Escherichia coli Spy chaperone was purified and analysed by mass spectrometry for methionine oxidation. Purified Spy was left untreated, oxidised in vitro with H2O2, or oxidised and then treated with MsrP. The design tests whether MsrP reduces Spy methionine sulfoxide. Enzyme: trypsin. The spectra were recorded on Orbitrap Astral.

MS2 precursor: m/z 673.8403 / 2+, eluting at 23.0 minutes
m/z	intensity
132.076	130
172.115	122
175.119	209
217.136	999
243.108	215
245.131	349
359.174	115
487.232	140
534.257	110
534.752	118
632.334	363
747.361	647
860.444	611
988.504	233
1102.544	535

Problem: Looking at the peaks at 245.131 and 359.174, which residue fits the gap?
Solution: The spacing of 114.043 matches asparagine (N), whose residue mass is 114.043.

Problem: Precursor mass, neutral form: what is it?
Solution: 1345.666 Da. Working: subtract the proton mass 1.00728 from the m/z, then multiply by 2.

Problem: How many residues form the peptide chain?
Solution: The peptide is 11 residues long.

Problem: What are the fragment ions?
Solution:
ion	m/z
y1	175.119
y5	632.334
y6	747.361
y7	860.444
y8	988.504
y9	1102.544
b2	245.131
b3	359.174
b4	487.232
a2	217.136
int. NQ	243.108

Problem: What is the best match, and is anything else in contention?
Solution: MLNQLDNLTER
Confidence: 99%

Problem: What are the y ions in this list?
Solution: y1, y5, y6, y7, y8 and y9.

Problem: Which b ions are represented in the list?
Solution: b2, b3 and b4.

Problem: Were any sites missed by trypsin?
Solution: No.

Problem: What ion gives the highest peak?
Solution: Ion: a2. m/z: 217.136. Corresponds to the first 2 residues (ML), charge 1+, minus CO.